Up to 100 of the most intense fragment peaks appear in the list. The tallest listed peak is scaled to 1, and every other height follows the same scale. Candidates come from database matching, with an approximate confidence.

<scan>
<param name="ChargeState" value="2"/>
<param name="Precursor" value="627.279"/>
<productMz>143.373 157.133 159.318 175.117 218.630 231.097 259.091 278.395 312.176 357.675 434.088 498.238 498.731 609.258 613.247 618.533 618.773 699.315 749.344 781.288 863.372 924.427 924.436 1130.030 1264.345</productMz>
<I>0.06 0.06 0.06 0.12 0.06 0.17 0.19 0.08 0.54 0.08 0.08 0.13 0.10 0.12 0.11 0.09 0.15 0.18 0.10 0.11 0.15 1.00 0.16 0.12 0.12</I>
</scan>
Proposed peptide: EEAPQNGTDHR
Est. probability: 99%
Other candidates: -
Molecular formula: C49H76N18O21
Calculated mass: 1252.5432 Da
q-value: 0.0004
Source protein: Protein FAM83G (FAM83G, A6ND36)
Position in protein: 532-542
Order not fixed by the main ion series: P4-Q5, N6-D9
Labelled peaks: 175.12 = y1; 312.18 = y2; 699.32 = y6; 924.43 = y8; 498.24 = y9^2; 259.09 = b2; 231.10 = a2

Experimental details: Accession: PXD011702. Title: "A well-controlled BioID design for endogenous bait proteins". Material from Homo sapiens was analysed. The proteins were cleaved with trypsin. For these measurements the instrument was Q Exactive. Where isotope peaks gave a fragment's charge, it was converted to its singly charged m/z.